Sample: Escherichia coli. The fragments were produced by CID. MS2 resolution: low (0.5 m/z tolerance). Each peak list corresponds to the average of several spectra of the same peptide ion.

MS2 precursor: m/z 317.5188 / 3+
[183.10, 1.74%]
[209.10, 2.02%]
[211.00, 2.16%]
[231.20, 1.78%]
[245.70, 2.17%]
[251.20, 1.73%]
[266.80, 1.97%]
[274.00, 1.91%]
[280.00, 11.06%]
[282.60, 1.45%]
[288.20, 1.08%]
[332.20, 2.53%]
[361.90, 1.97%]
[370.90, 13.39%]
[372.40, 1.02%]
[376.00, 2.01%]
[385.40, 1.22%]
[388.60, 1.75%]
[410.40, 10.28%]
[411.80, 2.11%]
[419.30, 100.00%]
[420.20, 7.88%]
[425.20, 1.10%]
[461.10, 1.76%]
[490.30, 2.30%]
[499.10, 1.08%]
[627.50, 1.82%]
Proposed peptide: LPLHASGAGK (prob. 0.99)
Molecular formula: C42H71N13O12; Calculated monoisotopic mass: 949.5345 Da; Share of listed intensity explained: 79%; Bond coverage: 4 of 9; Protein match: HTH-type transcriptional repressor AllR (allR, P0ACN4); Position in protein: 149-158; Protein's organism: Escherichia coli; Order not shown by the fragments: L3-H4, A5-S6, G7-K10
Peak identities: {"332.20": "y4", "490.30": "y6", "245.70": "y6(2+)", "370.90": "y8(2+)", "280.00": "y9(3+)", "211.00": "b2", "410.40": "y9-H2O(2+)", "419.30": "y5 or y9(2+)"}